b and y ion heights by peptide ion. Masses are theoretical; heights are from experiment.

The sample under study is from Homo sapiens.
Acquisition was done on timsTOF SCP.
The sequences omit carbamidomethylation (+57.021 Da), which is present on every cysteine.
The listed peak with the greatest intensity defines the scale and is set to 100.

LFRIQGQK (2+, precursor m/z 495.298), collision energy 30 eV
(715.425 : 100.0)[b6] (843.484 : 78.8)[b7] (332.193 : 74.0)[y3] (417.261 : 71.6)[b3] (573.336 : 69.3)[y5]
(729.437 : 67.7)[y6] (658.404 : 63.0)[b5] (460.251 : 52.0)[y4] (530.345 : 33.9)[b4] (876.505 : 33.1)[y7]

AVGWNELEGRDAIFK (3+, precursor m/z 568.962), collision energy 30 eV
(478.302 : 100.0)[y4] (468.251 : 77.2)[y8 2+] (749.430 : 69.5)[y6] (646.336 : 62.9)[y11 2+] (649.810 : 53.3)[b12 2+]
(739.375 : 49.7)[y12 2+] (407.265 : 49.1)[y3] (589.314 : 41.9)[y10 2+] (767.886 : 41.9)[y13 2+] (524.793 : 38.9)[y9 2+]
(935.495 : 35.3)[y8] (294.181 : 32.9)[y2] (593.329 : 16.8)[y5] (806.452 : 16.8)[y7]

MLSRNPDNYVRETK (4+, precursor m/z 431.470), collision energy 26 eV
(602.308 : 100.0)[b5] (533.304 : 74.7)[y4] (739.871 : 58.8)[y12 2+] (632.373 : 58.3)[y5] (795.436 : 58.3)[y6]
(909.479 : 57.0)[y7] (618.304 : 54.4)[y10 2+] (248.160 : 50.6)[y2] (350.184 : 41.1)[b6 2+] (455.243 : 6.3)[y7 2+]

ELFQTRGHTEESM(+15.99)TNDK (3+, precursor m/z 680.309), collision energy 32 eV
(485.249 : 100.0)[b8 2+] (535.773 : 97.6)[b9 2+] (518.261 : 77.9)[b4] (955.439 : 75.4)[y16 2+] (825.363 : 72.9)[y14 2+]
(376.183 : 70.5)[y3] (898.897 : 59.8)[y15 2+] (1070.431 : 49.2)[y9] (840.340 : 44.3)[y7] (390.202 : 39.4)[b3]
(477.230 : 38.5)[y4] (969.490 : 18.0)[b8] (775.410 : 15.6)[b6] (781.849 : 7.4)[b13 2+]

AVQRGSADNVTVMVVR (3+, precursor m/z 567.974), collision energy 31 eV
(704.412 : 100.0)[y6] (550.278 : 52.1)[b11 2+] (499.754 : 48.2)[b10 2+] (450.220 : 42.1)[b9 2+] (670.363 : 37.1)[b7]
(274.187 : 35.6)[y2] (603.365 : 35.6)[y5] (373.256 : 33.4)[y3] (766.404 : 33.1)[y14 2+] (899.433 : 30.6)[b9]
(599.326 : 30.2)[b6] (803.481 : 26.6)[y7] (552.298 : 25.9)[y10 2+] (998.501 : 23.7)[b10] (785.390 : 20.9)[b8]
(504.296 : 20.1)[y4] (702.375 : 18.7)[y13 2+] (917.524 : 9.7)[y8]

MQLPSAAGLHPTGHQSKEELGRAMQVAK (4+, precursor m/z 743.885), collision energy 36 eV
(260.106 : 100.0)[b2] (487.284 : 100.0)[y9 2+] (373.190 : 90.6)[b3] (628.312 : 90.6)[b6] (787.920 : 78.3)[y14 2+]
(576.317 : 65.6)[y5] (1052.539 : 61.1)[y19 2+] (1000.486 : 43.9)[b19 2+] (470.243 : 31.7)[b4] (616.327 : 24.4)[y11 2+]

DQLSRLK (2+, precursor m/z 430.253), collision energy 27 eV
(616.414 : 100.0)[y5] (503.330 : 55.7)[y4] (357.177 : 31.0)[b3] (244.093 : 27.3)[b2] (416.298 : 26.5)[y3]
(713.394 : 22.3)[b6] (444.209 : 21.5)[b4] (260.197 : 19.4)[y2] (600.310 : 14.7)[b5]

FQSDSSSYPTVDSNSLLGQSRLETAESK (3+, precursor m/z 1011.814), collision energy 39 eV
(999.405 : 100.0)[b9] (565.225 : 92.2)[b5] (659.852 : 78.7)[y12 2+] (234.145 : 78.1)[y2] (603.310 : 72.3)[y11 2+]
(1379.654 : 65.8)[y26 2+] (276.134 : 53.6)[b2] (478.193 : 52.2)[b4] (739.289 : 47.8)[b7] (652.257 : 41.9)[b6]
(1066.545 : 38.7)[y20 2+] (902.353 : 37.4)[b8] (1148.591 : 36.1)[y10] (1235.109 : 34.2)[y23 2+] (1148.077 : 27.7)[y21 2+]
(1191.593 : 23.9)[y22 2+]

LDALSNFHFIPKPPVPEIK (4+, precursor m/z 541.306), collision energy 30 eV
(390.237 : 100.0)[y7 2+] (260.197 : 94.1)[y2] (932.030 : 91.6)[y16 2+] (875.488 : 84.4)[y15 2+] (701.416 : 79.9)[y12 2+]
(779.466 : 77.3)[y7] (300.155 : 64.9)[b3] (229.118 : 61.7)[b2] (486.292 : 53.2)[y4] (585.361 : 53.2)[y5]
(774.951 : 53.2)[y13 2+] (1045.510 : 52.0)[b9] (898.442 : 46.8)[b8] (1004.614 : 42.2)[y9] (682.413 : 39.0)[y6]
(1264.766 : 33.8)[y11]

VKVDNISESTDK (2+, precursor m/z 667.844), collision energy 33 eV
(442.266 : 100.0)[b4] (327.239 : 67.1)[b3] (450.219 : 65.1)[y4] (893.421 : 55.7)[y8] (666.294 : 49.0)[y6]
(1107.516 : 41.6)[y10] (779.378 : 35.6)[y7] (972.500 : 34.9)[b9] (1008.448 : 22.8)[y9]

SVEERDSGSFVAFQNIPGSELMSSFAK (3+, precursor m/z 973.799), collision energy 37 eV
(577.282 : 100.0)[y11 2+] (828.409 : 85.4)[y15 2+] (632.794 : 80.7)[b12 2+] (863.927 : 77.2)[y16 2+] (1191.057 : 67.8)[b22 2+]
(883.921 : 65.5)[b16 2+] (1153.556 : 60.8)[y11] (827.379 : 59.7)[b15 2+] (452.250 : 53.2)[y4] (947.406 : 50.9)[b9]
(803.353 : 47.4)[b7] (1004.474 : 45.6)[b19 2+] (912.450 : 45.0)[y8] (999.482 : 32.2)[y9] (1056.503 : 26.3)[y10]
(783.407 : 22.2)[y7] (1264.580 : 22.2)[b12] (539.282 : 18.1)[y5] (860.374 : 15.2)[b8] (1193.543 : 12.9)[b11]
(1238.102 : 5.3)[y23 2+]

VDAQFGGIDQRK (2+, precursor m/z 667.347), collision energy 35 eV
(561.267 : 100.0)[b5] (773.426 : 85.3)[y7] (920.495 : 84.2)[y8] (431.272 : 72.6)[y3] (1048.553 : 66.3)[y9]
(414.198 : 62.6)[b4] (286.140 : 49.5)[b3] (1187.580 : 44.7)[b11] (546.299 : 43.7)[y4] (659.383 : 37.4)[y5]
(1119.591 : 23.7)[y10] (716.405 : 15.8)[y6]

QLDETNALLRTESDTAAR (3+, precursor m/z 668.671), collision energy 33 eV
(503.749 : 100.0)[y9 2+] (709.373 : 62.5)[y13 2+] (652.352 : 59.6)[y12 2+] (881.932 : 47.9)[y16 2+] (560.291 : 43.7)[y10 2+]
(759.897 : 39.4)[y14 2+] (616.833 : 28.2)[y11 2+] (587.267 : 27.2)[b5] (620.300 : 24.4)[y6] (418.241 : 17.8)[y4]
(850.390 : 15.5)[y8]

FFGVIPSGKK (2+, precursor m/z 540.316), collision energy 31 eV
(516.314 : 100.0)[y5] (785.488 : 59.1)[y8] (629.398 : 57.7)[y6] (295.144 : 27.3)[b2] (275.208 : 23.8)[y2]
(352.166 : 21.2)[b3] (332.229 : 20.5)[y3] (419.261 : 17.9)[y4] (728.466 : 17.4)[y7] (451.234 : 12.9)[b4]
(932.556 : 10.8)[y9]